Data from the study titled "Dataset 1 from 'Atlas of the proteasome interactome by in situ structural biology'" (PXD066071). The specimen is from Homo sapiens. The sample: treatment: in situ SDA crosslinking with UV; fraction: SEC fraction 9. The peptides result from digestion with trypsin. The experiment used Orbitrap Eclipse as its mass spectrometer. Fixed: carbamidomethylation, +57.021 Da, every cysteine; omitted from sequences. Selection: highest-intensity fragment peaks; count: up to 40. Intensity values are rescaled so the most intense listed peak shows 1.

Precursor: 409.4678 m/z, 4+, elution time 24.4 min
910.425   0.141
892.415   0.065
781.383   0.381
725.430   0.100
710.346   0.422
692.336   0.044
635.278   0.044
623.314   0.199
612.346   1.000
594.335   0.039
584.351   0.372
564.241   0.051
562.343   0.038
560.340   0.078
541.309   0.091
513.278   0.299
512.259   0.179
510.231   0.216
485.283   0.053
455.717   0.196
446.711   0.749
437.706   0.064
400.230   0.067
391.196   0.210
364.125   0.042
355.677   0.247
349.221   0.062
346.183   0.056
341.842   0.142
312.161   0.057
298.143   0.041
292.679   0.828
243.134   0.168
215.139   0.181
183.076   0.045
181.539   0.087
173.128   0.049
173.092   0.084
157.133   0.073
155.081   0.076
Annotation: 510.231 (y4) | 623.314 (y5 +I) | 312.161 (y5(2+)) | 710.346 (y6 +S) | 355.677 (y6(2+)) | 781.383 (y7 +A) | 391.196 (y7(2+)) | 910.425 (y8 +E) | 455.717 (y8(2+)) | 512.259 (y9(2+) +I) | 341.842 (y9(3+)) | 513.278 (b5) | 612.346 (b6 +V) | 725.430 (b7 +I) | 692.336 (y6-18) | 892.415 (y8-18) | 446.711 (y8-18(2+)) | 594.335 (b6-18) | 157.133 (a2) | 485.283 (a5) | 584.351 (a6) | 215.139 (IE-28 internal) | 243.134 (IE internal) | 364.125 (N(-nh3)HE internal)
Proposed peptide: AIRDGVIEASIN(-nh3)HEK
Chance of being right: 0.70
Other possibilities: -
Observed mass: 1633.842 Da